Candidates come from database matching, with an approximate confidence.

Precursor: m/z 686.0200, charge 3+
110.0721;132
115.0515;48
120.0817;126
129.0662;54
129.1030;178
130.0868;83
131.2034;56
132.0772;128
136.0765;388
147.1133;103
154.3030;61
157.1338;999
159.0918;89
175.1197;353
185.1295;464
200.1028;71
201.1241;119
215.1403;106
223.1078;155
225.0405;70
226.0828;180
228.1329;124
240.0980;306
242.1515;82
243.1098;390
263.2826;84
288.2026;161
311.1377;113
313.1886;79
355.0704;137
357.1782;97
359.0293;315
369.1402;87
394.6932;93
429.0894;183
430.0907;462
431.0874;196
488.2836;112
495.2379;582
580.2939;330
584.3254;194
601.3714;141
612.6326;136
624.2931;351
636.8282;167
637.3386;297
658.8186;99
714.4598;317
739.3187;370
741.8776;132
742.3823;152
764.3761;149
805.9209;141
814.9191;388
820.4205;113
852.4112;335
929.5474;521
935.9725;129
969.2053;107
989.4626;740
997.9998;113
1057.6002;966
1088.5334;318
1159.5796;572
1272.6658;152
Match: ALNQEQVIAVHIDNGFMR via the M+1 peak
Estimated confidence: 90%
Other possibilities: none found
Molecular formula: C89H143N27O27S
Calculated mass: 2054.0367 Da
Matched intensity: 49%
Protein: GMP synthase [glutamine-hydrolyzing] (GMPS, P49915)
Protein positions: 259-276
Taxon: Homo sapiens
Neutral mass: 2055.038 Da (M+1 peak)
Residues the ladder does not order: A1-L2, N3-Q4, E5-V7, N14-M17
Fragment matches: 110.0721 Imm-H, 120.0817 Imm-F, 157.1338 a2, 175.1197 y1, 185.1295 b2, 243.1098 int. NQ, 357.1782 int. EQV, 495.2379 y8^2+, 580.2939 y10^2+, 624.2931 y5, 636.8282 y11^2+, 739.3187 y6, 741.8776 y13-17^2+, 742.3823 y13-17^2+ M+1, 805.9209 y14-18^2+, 814.9191 y14^2+, 852.4112 y7, 935.9725 y16^2+, 989.4626 y8, 1088.5334 y9, 1159.5796 y10, 1272.6658 y11

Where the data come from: This sample is of Homo sapiens origin. The digesting enzyme was trypsin. Fragmented by HCD.